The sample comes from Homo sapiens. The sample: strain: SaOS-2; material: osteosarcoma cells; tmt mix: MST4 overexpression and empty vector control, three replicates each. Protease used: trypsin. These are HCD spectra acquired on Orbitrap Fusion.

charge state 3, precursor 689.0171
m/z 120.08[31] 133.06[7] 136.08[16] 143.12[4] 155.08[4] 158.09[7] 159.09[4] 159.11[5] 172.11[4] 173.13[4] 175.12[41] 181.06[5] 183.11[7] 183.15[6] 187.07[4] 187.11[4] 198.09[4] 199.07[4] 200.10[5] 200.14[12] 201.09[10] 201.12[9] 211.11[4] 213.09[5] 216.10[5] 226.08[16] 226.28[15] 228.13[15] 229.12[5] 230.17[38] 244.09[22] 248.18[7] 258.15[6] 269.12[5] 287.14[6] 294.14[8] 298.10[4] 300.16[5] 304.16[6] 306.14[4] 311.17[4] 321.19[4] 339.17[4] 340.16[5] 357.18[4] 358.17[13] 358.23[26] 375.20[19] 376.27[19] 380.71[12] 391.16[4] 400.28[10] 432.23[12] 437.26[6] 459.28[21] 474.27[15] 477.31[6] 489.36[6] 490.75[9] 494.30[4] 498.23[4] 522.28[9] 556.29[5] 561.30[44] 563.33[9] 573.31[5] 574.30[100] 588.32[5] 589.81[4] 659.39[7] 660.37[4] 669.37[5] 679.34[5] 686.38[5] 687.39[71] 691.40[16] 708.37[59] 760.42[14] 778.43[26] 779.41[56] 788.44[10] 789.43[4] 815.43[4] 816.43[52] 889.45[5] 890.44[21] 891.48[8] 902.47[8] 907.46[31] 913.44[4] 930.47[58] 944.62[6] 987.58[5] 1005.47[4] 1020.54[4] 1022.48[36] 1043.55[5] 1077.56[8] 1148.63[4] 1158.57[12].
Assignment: [TMT6plex]-QTN[Deamidated]LENLDQAFSVAER
Est. probability: 99%
Modifications: a TMT 6/10/11-plex tag on the N-terminus and deamidation on N3 | Molecular formula: C85[13C]4H142N23[15N]O32 | Intensity explained: 71% | Bonds covered: 15 of 15 | Organism: Homo sapiens | Order not fixed by the main ion series: none
Assignments:
mz,ion
120.08,F immonium
158.09,y1-NH3+
159.11,SV-CO internal
172.11,QA-CO internal
175.12,y1+
187.11,SV internal
200.10,QA internal
200.14,NL-CO internal
201.09,AE internal
201.12,N[Deamidated]L-CO internal
216.10,EN-CO internal
226.08,EN-H2O internal
228.13,NL internal
229.12,N[Deamidated]L internal
230.17,intact tag
244.09,EN internal
258.15,SVA internal
287.14,y2-NH3+
304.16,y2+
306.14,AFS internal
357.18,LEN internal
358.17,y3-NH3+
358.23,b1+
375.20,y3+
459.28,b2+
474.27,y4+
556.29,b3-H2O+
561.30,y5+
574.30,b3+
659.39,a4+
687.39,b4+
708.37,y6+
779.41,y7+
788.44,a5+
816.43,b5+
889.45,y8-H2O+
890.44,y8-NH3+
902.47,a6+
907.46,y8+
913.44,b6-NH3+
930.47,b6+
1005.47,y9-NH3+
1022.48,y9+
1043.55,b7+
1158.57,b8+